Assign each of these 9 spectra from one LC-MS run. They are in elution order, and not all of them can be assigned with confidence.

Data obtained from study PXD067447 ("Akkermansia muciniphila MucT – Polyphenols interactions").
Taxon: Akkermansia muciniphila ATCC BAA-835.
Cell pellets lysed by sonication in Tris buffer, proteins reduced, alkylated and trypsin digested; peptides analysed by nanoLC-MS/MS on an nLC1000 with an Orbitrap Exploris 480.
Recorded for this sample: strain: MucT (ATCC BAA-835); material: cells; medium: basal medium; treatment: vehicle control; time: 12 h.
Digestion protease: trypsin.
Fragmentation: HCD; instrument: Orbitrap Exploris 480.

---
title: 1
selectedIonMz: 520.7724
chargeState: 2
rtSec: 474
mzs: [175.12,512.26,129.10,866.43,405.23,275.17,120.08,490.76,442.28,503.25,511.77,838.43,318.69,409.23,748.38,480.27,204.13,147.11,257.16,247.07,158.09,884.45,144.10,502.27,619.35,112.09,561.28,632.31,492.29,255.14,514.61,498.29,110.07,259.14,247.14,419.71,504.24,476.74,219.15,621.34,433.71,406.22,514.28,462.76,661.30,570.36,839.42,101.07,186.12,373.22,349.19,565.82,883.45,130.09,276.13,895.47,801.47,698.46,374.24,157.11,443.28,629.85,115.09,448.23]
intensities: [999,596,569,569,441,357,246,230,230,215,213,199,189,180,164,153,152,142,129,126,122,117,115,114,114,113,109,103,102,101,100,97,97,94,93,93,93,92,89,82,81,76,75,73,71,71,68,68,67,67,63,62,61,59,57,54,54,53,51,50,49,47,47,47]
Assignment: AGFERAPHR
Reliability: 99%
Alternatives: none in contention
Theoretical neutral mass: 1039.5312 Da
Explained intensity: 47%
Bonds covered: 5 of 8
Taxon: Akkermansia muciniphila
Identified fragments:
175.12: y1 +R
409.23: y3 +PH
480.27: y4 +A
318.69: y5 2+ +R
276.13: b3 +AGF
561.28: b5 +ER
632.31: b6 +A
866.43: b8 +PH
157.11: y1-H2O
158.09: y1-NH3
619.35: y5-NH3
748.38: y6-NH3
448.23: y7-NH3 2+
476.74: y8-NH3 2+
101.07: a2
838.43: a8
511.77: precursor-H2O 2+
512.26: precursor-NH3 2+
110.07: immonium H
112.09: immonium R-NH3
120.08: immonium F

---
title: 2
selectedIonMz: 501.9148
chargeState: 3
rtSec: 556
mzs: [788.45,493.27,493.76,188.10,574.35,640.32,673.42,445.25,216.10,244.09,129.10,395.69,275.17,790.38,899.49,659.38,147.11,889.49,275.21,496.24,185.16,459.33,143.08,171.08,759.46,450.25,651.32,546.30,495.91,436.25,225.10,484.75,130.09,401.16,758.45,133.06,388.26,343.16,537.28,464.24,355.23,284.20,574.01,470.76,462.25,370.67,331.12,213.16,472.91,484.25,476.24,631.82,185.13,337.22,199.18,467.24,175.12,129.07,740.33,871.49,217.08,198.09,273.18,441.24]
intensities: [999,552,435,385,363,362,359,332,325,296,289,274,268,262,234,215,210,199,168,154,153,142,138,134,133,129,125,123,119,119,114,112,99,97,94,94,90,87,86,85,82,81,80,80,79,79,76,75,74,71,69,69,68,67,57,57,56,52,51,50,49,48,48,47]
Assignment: SHTREELNAQYR
Reliability: 90%
Alternatives: none in contention
Theoretical neutral mass: 1502.7226 Da
Explained intensity: 13%
Bonds covered: 6 of 11
Taxon: Akkermansia muciniphila
Identified fragments:
175.12: y1 +R
537.28: y4 +AQY
651.32: y5 +N
640.32: y10 2+
472.91: y11 3+ +H
225.10: b2 +SH
740.33: b6
370.67: b6 2+
631.82: y10-NH3 2+
464.24: b4-H2O
495.91: precursor-H2O 3+
496.24: precursor-NH3 3+

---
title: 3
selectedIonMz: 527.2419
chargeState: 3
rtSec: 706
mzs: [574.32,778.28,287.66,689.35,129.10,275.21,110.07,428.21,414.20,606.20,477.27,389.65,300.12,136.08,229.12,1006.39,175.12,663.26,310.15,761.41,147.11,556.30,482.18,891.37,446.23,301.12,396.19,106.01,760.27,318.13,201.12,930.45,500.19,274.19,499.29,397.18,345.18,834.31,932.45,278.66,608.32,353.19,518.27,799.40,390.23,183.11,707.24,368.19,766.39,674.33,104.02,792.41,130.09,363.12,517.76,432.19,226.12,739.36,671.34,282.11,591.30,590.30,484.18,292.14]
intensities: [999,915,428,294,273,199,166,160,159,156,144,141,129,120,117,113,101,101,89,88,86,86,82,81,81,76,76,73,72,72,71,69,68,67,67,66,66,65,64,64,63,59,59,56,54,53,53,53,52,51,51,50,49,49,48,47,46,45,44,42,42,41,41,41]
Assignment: ATHSCYDIDPSDKK
Reliability: 99%
Alternatives: none in contention
Theoretical neutral mass: 1578.6984 Da
Explained intensity: 71%
Bonds covered: 11 of 13
Taxon: Akkermansia muciniphila
Identified fragments:
147.11: y1 +K
275.21: y2 +K
390.23: y3 +D
477.27: y4 +S
574.32: y5 +P
287.66: y5 2+
689.35: y6 +D
345.18: y6 2+
310.15: b3 +ATH
397.18: b4 +S
500.19: b5 +C
663.26: b6 +Y
778.28: b7 +D
389.65: b7 2+
891.37: b8 +I
1006.39: b9 +D
129.10: y1-H2O
130.09: y1-NH3
556.30: y5-H2O
278.66: y5-H2O 2+
671.34: y6-H2O
292.14: b3-H2O
482.18: b5-H2O
760.27: b7-H2O
201.12: int(DI-CO)
229.12: int(DI)
282.11: int(DPS-H2O)
300.12: int(DPS)
428.21: int(PSDK)
110.07: immonium H
136.08: immonium Y

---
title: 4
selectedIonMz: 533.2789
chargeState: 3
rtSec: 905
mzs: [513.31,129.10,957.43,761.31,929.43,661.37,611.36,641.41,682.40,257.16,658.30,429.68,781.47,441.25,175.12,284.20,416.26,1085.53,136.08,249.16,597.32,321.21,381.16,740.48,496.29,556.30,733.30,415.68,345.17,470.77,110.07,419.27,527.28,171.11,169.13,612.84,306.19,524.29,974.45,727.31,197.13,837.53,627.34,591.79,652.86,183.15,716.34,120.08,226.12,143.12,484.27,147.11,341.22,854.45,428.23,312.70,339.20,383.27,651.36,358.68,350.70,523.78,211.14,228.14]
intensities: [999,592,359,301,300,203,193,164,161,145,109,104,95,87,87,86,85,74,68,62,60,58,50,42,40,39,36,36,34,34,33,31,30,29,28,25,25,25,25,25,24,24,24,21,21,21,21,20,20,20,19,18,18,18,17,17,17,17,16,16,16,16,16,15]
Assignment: GMRPSECPVKPGAIR
Reliability: 90%
Alternatives: none in contention
Theoretical neutral mass: 1596.8229 Da
Explained intensity: 60%
Bonds covered: 8 of 14
Taxon: Akkermansia muciniphila
Identified fragments:
175.12: y1 +R
416.26: y4 +GAI
513.31: y5 +P
257.16: y5 2+
641.41: y6 +K
321.21: y6 2+
740.48: y7 +V
837.53: y8 +P
419.27: y8 2+
470.77: y9 2+ +C
627.34: y12 2+ +PSE
345.17: b3 +GMR
658.30: b6 +PSE
761.31: b7 +C
381.16: b7 2+
429.68: b8 2+ +P
957.43: b9 +V
1085.53: b10 +K
591.79: b11 2+ +P
496.29: y5-NH3
312.70: y6-NH3 2+
929.43: a9
527.28: precursor-H2O 3+
169.13: int(PV-CO)
197.13: int(PV)
226.12: int(PGA)
339.20: int(PGAI)
428.23: int(CPVK)
Apparently also in the isolation window: GLIVAPPRGGK/2 at m/z 532.83, with y1 147.11, b2 171.11, b3 284.20, b4 383.27, y6 611.36, y7 682.40, y8 781.47

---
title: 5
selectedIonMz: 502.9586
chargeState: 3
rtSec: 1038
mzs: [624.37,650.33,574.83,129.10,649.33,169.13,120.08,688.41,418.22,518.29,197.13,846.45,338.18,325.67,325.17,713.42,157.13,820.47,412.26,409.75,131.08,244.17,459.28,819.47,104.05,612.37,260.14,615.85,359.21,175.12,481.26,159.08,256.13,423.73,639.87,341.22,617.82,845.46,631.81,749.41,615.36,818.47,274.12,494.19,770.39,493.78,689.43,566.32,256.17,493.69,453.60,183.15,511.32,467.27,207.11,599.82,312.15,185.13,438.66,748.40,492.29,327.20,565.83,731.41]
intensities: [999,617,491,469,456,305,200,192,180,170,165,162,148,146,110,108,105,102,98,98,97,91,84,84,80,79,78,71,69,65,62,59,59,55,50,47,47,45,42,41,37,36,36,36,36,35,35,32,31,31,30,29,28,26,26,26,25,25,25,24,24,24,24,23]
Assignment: MKVLSSLASMKRR
Reliability: 90%
Alternatives: none in contention
Theoretical neutral mass: 1505.8534 Da
Explained intensity: 33%
Bonds covered: 5 of 12
Taxon: Akkermansia muciniphila
Identified fragments:
175.12: y1 +R
518.29: y9 2+
574.83: y10 2+ +L
624.37: y11 2+ +V
688.41: y12 2+ +K
459.28: y12 3+
260.14: b2 +MK
359.21: b3 +V
565.83: y10-H2O 2+
566.32: y10-NH3 2+
615.36: y11-H2O 2+
615.85: y11-NH3 2+
104.05: immonium M

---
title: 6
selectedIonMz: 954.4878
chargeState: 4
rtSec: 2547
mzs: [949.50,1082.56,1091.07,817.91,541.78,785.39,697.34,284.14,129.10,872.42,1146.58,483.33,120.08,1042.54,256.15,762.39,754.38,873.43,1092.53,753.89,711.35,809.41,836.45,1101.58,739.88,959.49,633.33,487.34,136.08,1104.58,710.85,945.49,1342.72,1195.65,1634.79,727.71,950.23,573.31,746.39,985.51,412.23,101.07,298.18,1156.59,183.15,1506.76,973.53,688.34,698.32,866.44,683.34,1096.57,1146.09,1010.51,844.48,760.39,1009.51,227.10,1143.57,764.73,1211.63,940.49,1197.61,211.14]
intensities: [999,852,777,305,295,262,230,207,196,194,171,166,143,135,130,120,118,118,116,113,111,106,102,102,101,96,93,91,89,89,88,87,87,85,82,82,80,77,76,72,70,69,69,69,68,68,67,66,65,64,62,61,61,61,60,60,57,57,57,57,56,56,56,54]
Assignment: KGALIKTDEGGYGCIQPWPELGDATLQEELDALRK
Reliability: 90%
Alternatives: none in contention
Theoretical neutral mass: 3813.9247 Da
Explained intensity: 68%
Bonds covered: 11 of 34
Taxon: Akkermansia muciniphila
Identified fragments:
487.34: y4
844.48: y7 +ELD
973.53: y8 +E
1101.58: y9 +Q
836.45: y15 2+
949.50: y17 2+ +PE
633.33: y17 3+
1042.54: y18 2+ +W
1091.07: y19 2+ +P
727.71: y19 3+
1211.63: y21 2+ +IQ
483.33: b5
697.34: b14 2+
1506.76: b15 +I
753.89: b15 2+
1634.79: b16 +Q
817.91: b16 2+
866.44: b17 2+ +P
959.49: b18 2+ +W
129.10: y1-H2O
940.49: y17-H2O 2+
1082.56: y19-NH3 2+
1146.09: y20-H2O 2+
1146.58: y20-NH3 2+
120.08: b3-H2O 2+
688.34: b14-H2O 2+
809.41: b16-NH3 2+
950.23: precursor-NH3 4+
227.10: int(PE)
256.15: int(PW-CO)
284.14: int(PW)
101.07: immonium Q
136.08: immonium Y
754.38: b15 2+ isotope

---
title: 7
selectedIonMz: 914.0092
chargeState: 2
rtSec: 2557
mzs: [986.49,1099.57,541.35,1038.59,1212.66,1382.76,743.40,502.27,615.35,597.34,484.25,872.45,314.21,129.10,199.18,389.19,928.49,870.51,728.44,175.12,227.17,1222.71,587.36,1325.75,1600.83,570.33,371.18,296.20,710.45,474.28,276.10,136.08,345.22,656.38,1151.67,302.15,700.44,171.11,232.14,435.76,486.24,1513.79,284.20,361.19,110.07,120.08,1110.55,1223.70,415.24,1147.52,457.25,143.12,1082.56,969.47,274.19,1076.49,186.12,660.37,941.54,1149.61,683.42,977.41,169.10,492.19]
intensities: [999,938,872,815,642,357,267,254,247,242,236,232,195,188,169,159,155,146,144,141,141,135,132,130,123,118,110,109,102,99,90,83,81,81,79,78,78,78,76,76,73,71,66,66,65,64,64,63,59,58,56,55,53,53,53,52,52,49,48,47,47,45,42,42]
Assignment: LLSMGLLINESDPVAVR
Reliability: 99%
Alternatives: none in contention
Theoretical neutral mass: 1825.9972 Da
Explained intensity: 71%
Bonds covered: 14 of 16
Taxon: Akkermansia muciniphila
Identified fragments:
175.12: y1 +R
274.19: y2 +V
345.22: y3 +A
541.35: y5 +PV
656.38: y6 +D
743.40: y7 +S
872.45: y8 +E
986.49: y9 +N
1099.57: y10 +I
1212.66: y11 +L
1325.75: y12 +L
1382.76: y13 +G
1513.79: y14 +M
1600.83: y15 +S
227.17: b2 +LL
314.21: b3 +S
502.27: b5 +MG
615.35: b6 +L
728.44: b7 +L
969.47: y9-NH3
296.20: b3-H2O
484.25: b5-H2O
597.34: b6-H2O
199.18: a2
474.28: a5
587.36: a6
700.44: a7
143.12: int(GL-CO)
171.11: int(GL)
276.10: int(SMG)
284.20: int(GLL)
302.15: int(MGL)
389.19: int(LSMG)
415.24: int(MGLL)

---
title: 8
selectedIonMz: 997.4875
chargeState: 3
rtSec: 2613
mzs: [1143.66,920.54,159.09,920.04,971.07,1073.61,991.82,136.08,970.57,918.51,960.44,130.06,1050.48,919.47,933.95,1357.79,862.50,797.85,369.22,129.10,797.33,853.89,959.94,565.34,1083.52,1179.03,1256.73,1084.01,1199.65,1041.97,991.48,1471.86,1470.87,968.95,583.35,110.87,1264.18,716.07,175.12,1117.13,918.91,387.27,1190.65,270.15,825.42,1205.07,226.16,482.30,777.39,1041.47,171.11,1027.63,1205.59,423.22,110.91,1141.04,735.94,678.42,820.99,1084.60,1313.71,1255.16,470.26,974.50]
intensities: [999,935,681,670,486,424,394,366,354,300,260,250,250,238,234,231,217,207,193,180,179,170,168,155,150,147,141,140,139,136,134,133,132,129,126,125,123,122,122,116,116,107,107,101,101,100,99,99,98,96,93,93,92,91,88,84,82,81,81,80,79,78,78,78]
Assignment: AYSFLKDALDFTMQRVEERENGSQR
Reliability: 60%
Alternatives: none in contention
Identified fragments:
175.12: y1 +R
933.95: y15 2+
1083.52: y18 2+ +ALD
1141.04: y19 2+ +D
825.42: b7
991.48: precursor-H2O 3+
991.82: precursor-NH3 3+
136.08: immonium Y

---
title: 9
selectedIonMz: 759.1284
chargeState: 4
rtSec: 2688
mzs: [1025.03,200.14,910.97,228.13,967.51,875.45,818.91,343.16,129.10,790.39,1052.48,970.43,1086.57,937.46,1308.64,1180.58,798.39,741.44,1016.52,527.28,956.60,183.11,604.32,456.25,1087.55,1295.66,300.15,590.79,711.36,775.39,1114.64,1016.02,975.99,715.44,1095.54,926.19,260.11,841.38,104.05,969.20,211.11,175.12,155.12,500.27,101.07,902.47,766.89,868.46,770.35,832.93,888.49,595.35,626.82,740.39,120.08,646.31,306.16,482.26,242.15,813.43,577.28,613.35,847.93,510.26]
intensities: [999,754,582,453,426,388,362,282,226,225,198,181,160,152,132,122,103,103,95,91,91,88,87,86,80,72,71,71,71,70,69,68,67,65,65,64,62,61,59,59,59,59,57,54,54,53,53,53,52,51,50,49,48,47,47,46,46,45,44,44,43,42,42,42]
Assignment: STMHALEAEIQSANAAITVAKDDLNYTR
Reliability: 90%
Alternatives: none in contention
Theoretical neutral mass: 3032.4873 Da
Explained intensity: 10%
Bonds covered: 10 of 27
Taxon: Akkermansia muciniphila
Identified fragments:
175.12: y1 +R
1095.54: y9
1295.66: y11 +TV
740.39: y13 2+ +AI
832.93: y15 2+ +NA
868.46: y16 2+ +A
975.99: y18 2+ +QS
770.35: b7
841.38: b8 +A
970.43: b9 +E
101.07: immonium Q
104.05: immonium M
Apparently also in the isolation window: NLDLALSQIQKDFGENAIMR/3 at m/z 759.40, with b2 228.13, y2 306.16, b3 343.16, b4 456.25, b5 527.28, y5 604.32, y7 790.39, y8 937.46, y9 1052.48, y10 1180.58, y11 1308.64